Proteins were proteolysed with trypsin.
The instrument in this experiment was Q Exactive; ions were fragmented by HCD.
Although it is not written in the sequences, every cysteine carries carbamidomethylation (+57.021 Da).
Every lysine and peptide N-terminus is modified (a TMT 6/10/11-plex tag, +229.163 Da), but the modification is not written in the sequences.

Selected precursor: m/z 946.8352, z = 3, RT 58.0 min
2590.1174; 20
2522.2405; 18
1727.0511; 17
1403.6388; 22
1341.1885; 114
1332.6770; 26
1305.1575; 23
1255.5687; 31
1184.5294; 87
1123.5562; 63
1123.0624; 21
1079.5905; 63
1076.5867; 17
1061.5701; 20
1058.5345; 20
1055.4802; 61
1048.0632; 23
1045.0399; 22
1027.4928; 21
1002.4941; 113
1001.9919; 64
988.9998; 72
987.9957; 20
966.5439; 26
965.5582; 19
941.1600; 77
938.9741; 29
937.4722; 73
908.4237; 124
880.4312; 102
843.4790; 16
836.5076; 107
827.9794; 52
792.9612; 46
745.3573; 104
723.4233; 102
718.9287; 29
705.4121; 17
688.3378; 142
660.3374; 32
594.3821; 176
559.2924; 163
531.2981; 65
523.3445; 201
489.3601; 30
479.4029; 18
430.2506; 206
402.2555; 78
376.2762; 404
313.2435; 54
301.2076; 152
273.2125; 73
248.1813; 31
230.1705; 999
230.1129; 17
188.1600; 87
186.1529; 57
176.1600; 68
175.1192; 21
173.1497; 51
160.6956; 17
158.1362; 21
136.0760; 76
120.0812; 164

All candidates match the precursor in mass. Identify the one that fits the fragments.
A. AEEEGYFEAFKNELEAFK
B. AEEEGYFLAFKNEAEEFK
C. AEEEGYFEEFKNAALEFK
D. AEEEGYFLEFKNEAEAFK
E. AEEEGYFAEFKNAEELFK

A, peptide AEEEGYFEAFKNELEAFK. Matches (b and y ions) = 22 for A, 9 for B, 13 for C, 13 for D and 14 for E.

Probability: 0.99
Peak annotations:
120.0812  immonium F
136.0760  immonium Y
230.1705  intact tag
273.2125  a1
301.2076  b1
376.2762  y1
402.2555  a2
430.2506  b2
523.3445  y2
531.2981  a3
559.2924  b3
594.3821  y3
660.3374  a4
688.3378  b4
705.4121  y4-H2O
718.9287  y8++
723.4233  y4
745.3573  b5
827.9794  y10++
836.5076  y5
880.4312  a6
908.4237  b6
937.4722  b12++
941.1600  parent-NH3+++
965.5582  y6
1001.9919  b13++
1002.4941  b13++ 13C
1027.4928  a7
1055.4802  b7
1058.5345  b14++
1079.5905  y7
1123.0624  b15++
1184.5294  b8
1255.5687  b9